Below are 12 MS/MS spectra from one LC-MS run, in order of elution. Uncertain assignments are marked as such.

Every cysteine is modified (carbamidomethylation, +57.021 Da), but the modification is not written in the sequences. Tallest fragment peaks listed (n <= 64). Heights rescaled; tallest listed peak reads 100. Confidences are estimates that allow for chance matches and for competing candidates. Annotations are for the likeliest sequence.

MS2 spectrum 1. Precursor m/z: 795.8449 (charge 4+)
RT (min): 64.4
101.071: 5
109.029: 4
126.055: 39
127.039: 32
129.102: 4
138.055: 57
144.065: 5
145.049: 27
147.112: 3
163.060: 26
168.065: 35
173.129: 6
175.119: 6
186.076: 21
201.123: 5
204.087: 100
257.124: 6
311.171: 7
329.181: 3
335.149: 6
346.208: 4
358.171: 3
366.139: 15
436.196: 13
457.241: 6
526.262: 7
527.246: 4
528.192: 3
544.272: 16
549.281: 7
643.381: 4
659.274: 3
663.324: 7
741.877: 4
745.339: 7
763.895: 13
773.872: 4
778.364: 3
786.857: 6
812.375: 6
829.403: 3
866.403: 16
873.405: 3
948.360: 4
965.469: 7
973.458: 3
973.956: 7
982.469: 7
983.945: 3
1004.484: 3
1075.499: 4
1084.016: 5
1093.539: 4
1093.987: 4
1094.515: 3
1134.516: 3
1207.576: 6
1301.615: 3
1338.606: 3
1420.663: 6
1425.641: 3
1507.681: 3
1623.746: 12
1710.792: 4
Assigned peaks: 175.12 y1 | 335.15 y2 | 436.20 y3 | 549.28 y4 | 663.32 y5 | 1004.48 y8 | 1420.66 y12 | 201.12 b2 | 329.18 b3 | 457.24 b4 | 544.27 b5 | 829.40 b8 | 1301.62 b12 | 873.41 y15-H2O^2 | 311.17 b3-H2O | 526.26 b5-H2O | 527.25 b5-NH3 | 812.38 b8-NH3 | 173.13 a2 | 138.06 ox HexNAc fragment | 144.07 ox HexNAc fragment | 168.07 ox HexNAc-2H2O | 186.08 ox HexNAc-H2O | 204.09 ox HexNAc | 366.14 ox HexHexNAc | 528.19 ox Hex2HexNAc | 982.47 Y0^2 | 1084.02 Y1^2 | 257.12 internal-QQ | 358.17 internal-TQQ | 101.07 imm. Q
Best candidate: VTQQSPTSMNQVN(+1216.42)LTCR
Assignment confidence: highly likely, 90%

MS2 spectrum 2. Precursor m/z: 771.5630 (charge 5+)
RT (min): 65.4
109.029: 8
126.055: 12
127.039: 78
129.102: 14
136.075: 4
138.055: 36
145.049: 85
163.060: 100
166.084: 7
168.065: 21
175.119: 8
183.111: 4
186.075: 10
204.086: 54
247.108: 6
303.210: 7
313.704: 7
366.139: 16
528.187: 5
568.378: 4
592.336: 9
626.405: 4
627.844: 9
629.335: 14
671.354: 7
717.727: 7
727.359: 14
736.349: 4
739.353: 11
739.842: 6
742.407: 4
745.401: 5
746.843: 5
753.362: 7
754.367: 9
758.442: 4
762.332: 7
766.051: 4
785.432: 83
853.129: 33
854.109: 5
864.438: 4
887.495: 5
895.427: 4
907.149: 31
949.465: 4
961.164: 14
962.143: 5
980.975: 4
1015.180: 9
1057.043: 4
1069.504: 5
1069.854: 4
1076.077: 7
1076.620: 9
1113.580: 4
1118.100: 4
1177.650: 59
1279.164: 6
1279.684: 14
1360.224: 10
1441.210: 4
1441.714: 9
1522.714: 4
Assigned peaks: 303.21 y2 | 629.34 y5 | 742.41 y6 | 568.38 b5 | 129.10 y1-H2O | 138.06 ox HexNAc fragment | 168.07 ox HexNAc-2H2O | 186.08 ox HexNAc-H2O | 204.09 ox HexNAc | 366.14 ox HexHexNAc | 528.19 ox Hex2HexNAc | 717.73 Y0^3 | 785.43 Y1^3 | 853.13 Y2^3 | 907.15 Y3^3 | 961.16 Y4^3 | 1015.18 Y5^3 | 1177.65 Y1^2 | 1279.16 Y2^2 | 1360.22 Y3^2 | 1441.21 Y4^2 | 136.08 imm. Y | 1441.71 Y4^2 13C
Best candidate: KLVQVGIYN(+1702.58)GTHVIPNDRK
Assignment confidence: highly likely, 90%

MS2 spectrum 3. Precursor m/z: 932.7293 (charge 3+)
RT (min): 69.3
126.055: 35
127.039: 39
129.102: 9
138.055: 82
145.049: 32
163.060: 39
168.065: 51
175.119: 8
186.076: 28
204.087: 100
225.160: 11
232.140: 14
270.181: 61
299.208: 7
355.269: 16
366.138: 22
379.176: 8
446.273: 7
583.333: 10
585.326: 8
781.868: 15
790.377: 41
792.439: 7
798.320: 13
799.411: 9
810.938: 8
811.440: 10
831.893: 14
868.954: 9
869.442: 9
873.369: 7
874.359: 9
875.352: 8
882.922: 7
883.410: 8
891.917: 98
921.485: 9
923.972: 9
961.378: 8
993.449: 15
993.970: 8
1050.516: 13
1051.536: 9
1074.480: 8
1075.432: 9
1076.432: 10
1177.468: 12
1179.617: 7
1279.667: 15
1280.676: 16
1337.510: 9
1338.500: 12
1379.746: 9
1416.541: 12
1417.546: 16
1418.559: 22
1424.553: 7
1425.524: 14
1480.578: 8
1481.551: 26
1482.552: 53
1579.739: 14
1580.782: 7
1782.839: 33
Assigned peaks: 175.12 y1 | 232.14 y2 | 446.27 y4 | 583.33 y5 | 799.41 y7 | 138.06 ox HexNAc fragment | 168.07 ox HexNAc-2H2O | 186.08 ox HexNAc-H2O | 204.09 ox HexNAc | 366.14 ox HexHexNAc | 790.38 Y0^2 | 891.92 Y1^2 | 993.45 Y2^2 | 1074.48 Y3^2 | 1579.74 Y0 | 1782.84 Y1
Best candidate: IQDFN(+1216.42)YTDHTLGR
Assignment confidence: highly likely, 90%

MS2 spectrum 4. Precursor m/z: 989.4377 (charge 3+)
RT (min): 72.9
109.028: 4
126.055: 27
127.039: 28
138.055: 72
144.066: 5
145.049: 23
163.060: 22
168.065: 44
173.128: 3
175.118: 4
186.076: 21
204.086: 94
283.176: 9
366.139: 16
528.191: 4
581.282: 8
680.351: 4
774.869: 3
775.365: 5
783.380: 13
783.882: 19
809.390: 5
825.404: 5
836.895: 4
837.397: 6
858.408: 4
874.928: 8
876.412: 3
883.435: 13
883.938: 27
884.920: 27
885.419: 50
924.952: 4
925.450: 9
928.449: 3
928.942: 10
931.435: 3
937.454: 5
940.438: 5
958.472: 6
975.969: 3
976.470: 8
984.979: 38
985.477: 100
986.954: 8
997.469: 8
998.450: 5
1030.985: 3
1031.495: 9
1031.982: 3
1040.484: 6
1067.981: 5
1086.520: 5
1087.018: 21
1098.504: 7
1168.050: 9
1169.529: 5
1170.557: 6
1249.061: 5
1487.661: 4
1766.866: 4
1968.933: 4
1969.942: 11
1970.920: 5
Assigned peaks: 175.12 y1 | 581.28 y4 | 680.35 y5 | 809.39 y6 | 940.44 y7 | 997.47 y8 | 1098.50 y9 | 1169.53 y10 | 783.38 y14^2 | 1086.52 b11 | 774.87 y14-NH3^2 | 173.13 a2 | 138.06 ox HexNAc fragment | 144.07 ox HexNAc fragment | 168.07 ox HexNAc-2H2O | 186.08 ox HexNAc-H2O | 204.09 ox HexNAc | 366.14 ox HexHexNAc | 528.19 ox Hex2HexNAc | 883.44 Y0^2 | 984.98 Y1^2 | 1968.93 Y1 | 283.18 internal-PGK | 775.37 y14-NH3^2 13C | 783.88 y14^2 13C | 883.94 Y0^2 13C
Best candidate: ISPGKNATGMEVGWYR, glycosylated (about 1200 Da of glycan, composition uncertain)
Assignment confidence: highly likely, 90%

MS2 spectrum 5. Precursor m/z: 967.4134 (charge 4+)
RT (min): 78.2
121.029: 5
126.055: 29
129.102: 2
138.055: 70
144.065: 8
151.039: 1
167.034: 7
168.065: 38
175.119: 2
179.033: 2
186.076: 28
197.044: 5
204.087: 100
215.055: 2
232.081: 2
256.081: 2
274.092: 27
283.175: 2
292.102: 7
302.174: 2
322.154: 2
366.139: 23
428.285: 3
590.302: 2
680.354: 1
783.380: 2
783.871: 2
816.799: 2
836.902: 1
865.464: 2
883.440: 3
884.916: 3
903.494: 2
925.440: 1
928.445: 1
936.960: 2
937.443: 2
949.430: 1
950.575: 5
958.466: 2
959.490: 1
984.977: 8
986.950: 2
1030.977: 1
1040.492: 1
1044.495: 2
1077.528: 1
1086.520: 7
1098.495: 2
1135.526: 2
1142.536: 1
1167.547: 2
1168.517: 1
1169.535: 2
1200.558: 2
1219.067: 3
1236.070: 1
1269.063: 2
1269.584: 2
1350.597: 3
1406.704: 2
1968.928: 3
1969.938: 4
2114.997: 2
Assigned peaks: 175.12 y1 | 680.35 y5 | 1098.50 y9 | 1169.54 y10 | 783.38 y14^2 | 1086.52 b11 | 138.06 ox HexNAc fragment | 144.07 ox HexNAc fragment | 168.07 ox HexNAc-2H2O | 186.08 ox HexNAc-H2O | 204.09 ox HexNAc | 274.09 ox NeuAc-H2O | 292.10 ox NeuAc | 366.14 ox HexHexNAc | 883.44 Y0^2 | 984.98 Y1^2 | 1167.55 Y3^2 | 1968.93 Y1 | 2115.00 Y1+Fuc | 283.18 internal-PGK | 1969.94 Y1 13C
Best candidate: ISPGKN(+2100.76)ATGMEVGWYR
Assignment confidence: highly likely, 90%

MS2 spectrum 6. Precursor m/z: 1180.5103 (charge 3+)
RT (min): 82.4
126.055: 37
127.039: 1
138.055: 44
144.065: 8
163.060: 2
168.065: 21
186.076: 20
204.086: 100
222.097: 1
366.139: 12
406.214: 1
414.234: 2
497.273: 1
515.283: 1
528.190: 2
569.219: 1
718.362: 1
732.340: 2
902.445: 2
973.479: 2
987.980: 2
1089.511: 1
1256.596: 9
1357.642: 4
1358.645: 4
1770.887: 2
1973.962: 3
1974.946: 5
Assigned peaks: 406.21 y3 | 732.34 y5 | 902.45 y7 | 973.48 y8 | 1256.60 y11 | 1357.64 y12 | 414.23 b4 | 515.28 b5 | 497.27 b5-H2O | 138.06 ox HexNAc fragment | 144.07 ox HexNAc fragment | 168.07 ox HexNAc-2H2O | 186.08 ox HexNAc-H2O | 204.09 ox HexNAc | 366.14 ox HexHexNAc | 528.19 ox Hex2HexNAc | 1770.89 Y0 | 1973.96 Y1 | 1358.65 y12 13C
Best candidate: ISNVTPADAGIYYCVK plus an N-glycan near 1769 Da; its composition is open
Assignment confidence: highly likely, 90%

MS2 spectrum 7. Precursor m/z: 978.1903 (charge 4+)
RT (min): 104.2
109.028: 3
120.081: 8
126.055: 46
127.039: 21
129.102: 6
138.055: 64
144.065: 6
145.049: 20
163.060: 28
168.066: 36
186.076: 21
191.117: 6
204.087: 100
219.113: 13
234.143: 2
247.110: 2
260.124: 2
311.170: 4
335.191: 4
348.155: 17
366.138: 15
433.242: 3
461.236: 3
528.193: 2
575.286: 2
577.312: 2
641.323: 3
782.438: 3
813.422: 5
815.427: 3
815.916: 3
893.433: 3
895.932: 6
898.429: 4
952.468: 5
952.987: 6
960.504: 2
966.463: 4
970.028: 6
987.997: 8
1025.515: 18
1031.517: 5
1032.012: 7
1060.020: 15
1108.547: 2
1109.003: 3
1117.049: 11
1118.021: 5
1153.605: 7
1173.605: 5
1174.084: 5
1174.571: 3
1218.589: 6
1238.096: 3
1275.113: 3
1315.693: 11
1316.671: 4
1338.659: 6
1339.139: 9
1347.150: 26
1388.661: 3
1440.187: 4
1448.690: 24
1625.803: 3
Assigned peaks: 234.14 y2 | 335.19 y3 | 1025.52 y9 | 1153.61 y10 | 577.31 y10^2 | 815.92 y14^2 | 895.93 y15^2 | 952.47 y16^2 | 988.00 y17^2 | 1031.52 y18^2 | 1060.02 y19^2 | 1117.05 y20^2 | 1173.61 y21^2 | 1238.10 y22^2 | 219.11 b2 | 348.16 b3 | 461.24 b4 | 575.29 b5 | 129.10 y1-H2O | 1108.55 y20-NH3^2 | 191.12 a2 | 433.24 a4 | 138.06 ox HexNAc fragment | 144.07 ox HexNAc fragment | 168.07 ox HexNAc-2H2O | 186.08 ox HexNAc-H2O | 204.09 ox HexNAc | 366.14 ox HexHexNAc | 528.19 ox Hex2HexNAc | 898.43 Y0^3 | 1347.15 Y0^2 | 1448.69 Y1^2 | 120.08 imm. F | 1032.01 y18^2 13C
Best candidate: FAEIN(+1216.42)GSALCSYNIKPSEYTLTSK
Assignment confidence: highly likely, 90%

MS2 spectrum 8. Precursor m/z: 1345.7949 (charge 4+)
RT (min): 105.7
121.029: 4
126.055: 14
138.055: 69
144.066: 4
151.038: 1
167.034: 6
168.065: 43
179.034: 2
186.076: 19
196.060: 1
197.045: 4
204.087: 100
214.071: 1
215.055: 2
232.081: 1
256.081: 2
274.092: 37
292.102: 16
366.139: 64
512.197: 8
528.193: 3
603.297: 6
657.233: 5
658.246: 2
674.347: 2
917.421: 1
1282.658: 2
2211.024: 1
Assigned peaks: no assignments
Best candidate: no reliable match

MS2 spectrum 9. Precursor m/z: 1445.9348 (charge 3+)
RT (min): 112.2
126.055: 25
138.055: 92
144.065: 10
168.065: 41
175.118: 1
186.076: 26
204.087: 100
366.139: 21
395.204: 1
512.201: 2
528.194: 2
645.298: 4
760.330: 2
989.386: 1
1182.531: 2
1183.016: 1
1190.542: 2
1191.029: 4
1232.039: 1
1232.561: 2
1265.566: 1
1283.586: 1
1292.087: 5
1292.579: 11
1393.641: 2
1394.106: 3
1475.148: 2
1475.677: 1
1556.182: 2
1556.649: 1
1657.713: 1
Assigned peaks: 175.12 y1 | 395.20 y3 | 645.30 y5 | 760.33 y6 | 989.39 y8 | 138.06 ox HexNAc fragment | 144.07 ox HexNAc fragment | 168.07 ox HexNAc-2H2O | 186.08 ox HexNAc-H2O | 204.09 ox HexNAc | 366.14 ox HexHexNAc | 512.20 ox HexHexNAcFuc | 528.19 ox Hex2HexNAc | 1190.54 Y0^2 | 1292.09 Y1^2 | 1292.58 Y1^2 13C
Best candidate: FKLDWLGNCSGLNDDSYGYR carrying about 1956 Da of N-glycan of unsettled composition
Assignment confidence: highly likely, 90%

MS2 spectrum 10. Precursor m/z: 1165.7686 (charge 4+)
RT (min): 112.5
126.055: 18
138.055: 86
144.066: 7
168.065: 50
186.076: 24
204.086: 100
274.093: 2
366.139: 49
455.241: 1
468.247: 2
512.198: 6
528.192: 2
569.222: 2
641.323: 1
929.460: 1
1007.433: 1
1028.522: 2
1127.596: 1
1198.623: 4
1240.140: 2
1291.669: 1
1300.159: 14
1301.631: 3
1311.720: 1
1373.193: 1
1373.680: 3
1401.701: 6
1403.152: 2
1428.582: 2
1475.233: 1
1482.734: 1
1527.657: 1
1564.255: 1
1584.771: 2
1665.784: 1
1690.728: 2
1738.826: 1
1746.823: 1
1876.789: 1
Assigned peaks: 468.25 y4 | 929.46 b7 | 1028.52 b8 | 1127.60 b9 | 1198.62 b10 | 1311.72 b11 | 138.06 ox HexNAc fragment | 144.07 ox HexNAc fragment | 168.07 ox HexNAc-2H2O | 186.08 ox HexNAc-H2O | 204.09 ox HexNAc | 366.14 ox HexHexNAc | 512.20 ox HexHexNAcFuc | 528.19 ox Hex2HexNAc | 1300.16 Y1^2 | 1373.19 Y1+Fuc^2 | 1401.70 Y2^2 | 1482.73 Y3^2
Best candidate: YIITWDHVVALSNESTVTGYK plus an N-glycan near 2264 Da; its composition is open
Assignment confidence: highly likely, 90%

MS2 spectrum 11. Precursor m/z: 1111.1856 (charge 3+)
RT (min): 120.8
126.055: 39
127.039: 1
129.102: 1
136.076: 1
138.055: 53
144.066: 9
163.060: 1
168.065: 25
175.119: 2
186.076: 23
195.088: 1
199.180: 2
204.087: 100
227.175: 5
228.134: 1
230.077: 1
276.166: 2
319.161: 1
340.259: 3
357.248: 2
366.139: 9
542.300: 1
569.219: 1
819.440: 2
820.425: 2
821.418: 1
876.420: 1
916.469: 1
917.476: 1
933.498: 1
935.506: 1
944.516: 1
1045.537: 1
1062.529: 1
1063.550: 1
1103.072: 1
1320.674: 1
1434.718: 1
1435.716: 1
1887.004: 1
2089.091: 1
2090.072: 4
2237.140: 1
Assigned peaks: no assignments
Best candidate: no reliable match

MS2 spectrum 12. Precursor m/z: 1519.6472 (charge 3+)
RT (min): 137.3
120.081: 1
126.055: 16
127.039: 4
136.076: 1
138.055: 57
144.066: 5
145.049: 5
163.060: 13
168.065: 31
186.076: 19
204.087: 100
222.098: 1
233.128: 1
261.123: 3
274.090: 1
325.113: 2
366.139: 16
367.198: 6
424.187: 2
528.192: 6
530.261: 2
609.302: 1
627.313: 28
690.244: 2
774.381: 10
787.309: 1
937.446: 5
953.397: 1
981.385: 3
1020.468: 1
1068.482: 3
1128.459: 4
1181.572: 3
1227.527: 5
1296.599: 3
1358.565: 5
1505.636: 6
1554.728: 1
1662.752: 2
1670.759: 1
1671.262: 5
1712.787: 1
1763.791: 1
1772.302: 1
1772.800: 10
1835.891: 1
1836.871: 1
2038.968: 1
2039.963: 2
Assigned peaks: 367.20 y3 | 530.26 y4 | 627.31 y5 | 774.38 y6 | 937.45 y7 | 1068.48 y8 | 1181.57 y9 | 1296.60 y10 | 787.31 b7 | 981.39 b9 | 1128.46 b10 | 1227.53 b11 | 1358.57 b12 | 1505.64 b13 | 953.40 a9 | 138.06 ox HexNAc fragment | 144.07 ox HexNAc fragment | 168.07 ox HexNAc-2H2O | 186.08 ox HexNAc-H2O | 204.09 ox HexNAc | 366.14 ox HexHexNAc | 528.19 ox Hex2HexNAc | 1670.76 Y0^2 | 1772.30 Y1^2 | 233.13 internal-PY-CO | 261.12 internal-PY | 424.19 internal-PYY | 120.08 imm. F | 136.08 imm. Y
Best candidate: DEDAENLGHFVMFPAN(+1216.42)GSIDLMYFPYYGK
Assignment confidence: highly likely, 90%

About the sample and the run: Sample origin: Mus musculus. Protease for the digest: trypsin.